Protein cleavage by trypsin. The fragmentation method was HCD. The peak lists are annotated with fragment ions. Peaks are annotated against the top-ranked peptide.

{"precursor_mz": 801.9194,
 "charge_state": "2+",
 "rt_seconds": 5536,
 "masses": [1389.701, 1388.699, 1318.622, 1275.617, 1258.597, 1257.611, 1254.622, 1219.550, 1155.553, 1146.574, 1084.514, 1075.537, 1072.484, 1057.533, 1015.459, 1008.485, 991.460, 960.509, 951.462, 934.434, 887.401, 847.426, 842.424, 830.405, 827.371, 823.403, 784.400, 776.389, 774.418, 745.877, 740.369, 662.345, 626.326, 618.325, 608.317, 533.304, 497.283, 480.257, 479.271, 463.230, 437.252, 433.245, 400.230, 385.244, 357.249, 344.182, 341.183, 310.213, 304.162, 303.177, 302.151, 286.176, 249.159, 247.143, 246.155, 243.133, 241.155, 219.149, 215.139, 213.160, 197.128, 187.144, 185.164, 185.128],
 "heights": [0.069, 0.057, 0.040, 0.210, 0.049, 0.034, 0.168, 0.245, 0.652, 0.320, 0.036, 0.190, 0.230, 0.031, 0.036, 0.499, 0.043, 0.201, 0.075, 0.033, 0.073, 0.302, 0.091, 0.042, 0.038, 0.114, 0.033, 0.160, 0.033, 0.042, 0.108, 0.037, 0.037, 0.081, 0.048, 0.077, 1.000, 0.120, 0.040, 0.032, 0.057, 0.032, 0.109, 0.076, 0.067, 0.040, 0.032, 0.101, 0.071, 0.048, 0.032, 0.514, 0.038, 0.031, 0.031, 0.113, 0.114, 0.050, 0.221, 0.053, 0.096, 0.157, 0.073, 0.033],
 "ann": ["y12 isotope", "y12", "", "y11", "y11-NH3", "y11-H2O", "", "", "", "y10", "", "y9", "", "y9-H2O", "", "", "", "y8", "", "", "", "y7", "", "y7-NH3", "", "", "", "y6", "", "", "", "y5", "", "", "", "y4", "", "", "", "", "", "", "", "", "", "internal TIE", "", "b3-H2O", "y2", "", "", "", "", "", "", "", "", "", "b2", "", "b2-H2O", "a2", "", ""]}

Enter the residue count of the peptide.
Number of residues: 14.

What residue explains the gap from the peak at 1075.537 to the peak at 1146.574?
A residue mass of 71.037, that of alanine (A), matches the observed gap of 71.037.

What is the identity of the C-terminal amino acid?
Arginine, written R.

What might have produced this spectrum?
LTIEADIANETKER
P(correct): 99%
Probably co-isolated: TALVFGQM[+15.9949]NEPPGAR, charge 2, m/z 802.40; its peaks: 246.155 [y2]; 286.176 [b3]; 303.177 [y3]; 385.244 [b4]; 400.230 [y4]; 497.283 [y5]; 626.326 [y6]; 740.369 [y7]; 887.401 [y8]; 1015.459 [y9]; 1072.484 [y10]; 1219.550 [y11]; 1318.622 [y12]